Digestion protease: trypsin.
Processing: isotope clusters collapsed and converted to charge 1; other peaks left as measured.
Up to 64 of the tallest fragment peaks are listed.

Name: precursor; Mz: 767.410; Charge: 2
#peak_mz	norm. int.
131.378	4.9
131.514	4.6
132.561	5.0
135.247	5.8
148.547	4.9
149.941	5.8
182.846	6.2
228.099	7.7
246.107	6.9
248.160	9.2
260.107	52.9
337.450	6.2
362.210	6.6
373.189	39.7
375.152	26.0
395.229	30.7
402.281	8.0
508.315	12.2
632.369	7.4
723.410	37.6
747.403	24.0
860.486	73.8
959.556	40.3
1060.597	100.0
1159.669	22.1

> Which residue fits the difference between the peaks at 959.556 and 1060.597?
A gap of 101.041 fits threonine (T), residue mass 101.048.

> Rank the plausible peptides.
TSGEVTVIDTEVRK [confident, 99%]

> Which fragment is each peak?
1060.597 (y9), 860.486 (y7), 959.556 (y8), 375.152 (b4), 747.403 (y6), 1159.669 (y10), 402.281 (y3), 228.099 (b3-H2O), 632.369 (y5), 246.107 (b3)

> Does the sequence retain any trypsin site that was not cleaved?
The missed-cleavage count is 1, with no cut after R13.

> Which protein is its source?
Breast cancer type 1 susceptibility protein-like isoform X1 (LOC113497643, A0A7E5VXI2, Trichoplusia ni), residues 888 to 901.

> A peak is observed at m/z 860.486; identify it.
The peak at m/z 860.486 comes from y7, that is, the last 7 residues (IDTEVRK), charge 1+.

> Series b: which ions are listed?
b3 and b4.